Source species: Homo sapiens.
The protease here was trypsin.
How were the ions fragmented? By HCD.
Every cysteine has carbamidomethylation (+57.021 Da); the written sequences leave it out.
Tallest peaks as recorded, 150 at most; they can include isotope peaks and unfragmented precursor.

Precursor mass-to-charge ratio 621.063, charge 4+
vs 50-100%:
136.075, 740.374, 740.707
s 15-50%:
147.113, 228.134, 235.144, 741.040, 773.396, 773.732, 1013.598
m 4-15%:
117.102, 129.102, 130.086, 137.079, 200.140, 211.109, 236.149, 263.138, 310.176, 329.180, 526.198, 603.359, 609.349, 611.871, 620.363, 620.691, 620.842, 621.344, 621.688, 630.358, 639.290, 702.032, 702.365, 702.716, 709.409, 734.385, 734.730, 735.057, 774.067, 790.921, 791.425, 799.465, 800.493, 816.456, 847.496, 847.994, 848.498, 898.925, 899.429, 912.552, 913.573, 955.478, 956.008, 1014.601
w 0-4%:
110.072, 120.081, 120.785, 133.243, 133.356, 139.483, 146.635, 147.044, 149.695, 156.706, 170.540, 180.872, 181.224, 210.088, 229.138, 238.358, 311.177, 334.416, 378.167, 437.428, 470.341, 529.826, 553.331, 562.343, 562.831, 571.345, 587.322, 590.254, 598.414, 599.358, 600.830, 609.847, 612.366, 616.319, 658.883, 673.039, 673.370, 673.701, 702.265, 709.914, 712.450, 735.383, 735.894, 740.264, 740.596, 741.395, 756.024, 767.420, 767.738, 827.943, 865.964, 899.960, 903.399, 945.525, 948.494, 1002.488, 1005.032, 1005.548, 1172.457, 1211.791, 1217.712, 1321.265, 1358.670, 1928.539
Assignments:
110.07,imm H
129.10,y1-H2O
130.09,y1-NH3
136.08,imm Y
137.08,imm Y+i
147.11,y1
200.14,int NI-CO
228.13,int NI
229.14,int NI+i
235.14,a2
236.15,a2+i
263.14,b2
310.18,y2
311.18,y2+i
378.17,b3
702.03,y18³⁺
702.37,y18³⁺+i
740.37,y19³⁺
740.71,y19³⁺+i
741.04,y19³⁺+2i
773.40,y20³⁺
773.73,y20³⁺+i
774.07,y20³⁺+2i
790.92,y13²⁺
791.43,y13²⁺+i
Candidate: YVDSEGHLYTVPIREQGNIYK - 0.90
Modified residues: none | Elemental formula: C112H169N29O35 | Bond coverage: 6 of 20 | From protein: Caveolin-1 (CAV1, Q03135) | Protein's organism: Homo sapiens | Measured neutral mass: 2480.223 Da | Stretches of unproven order: S4-L8, Y9-I19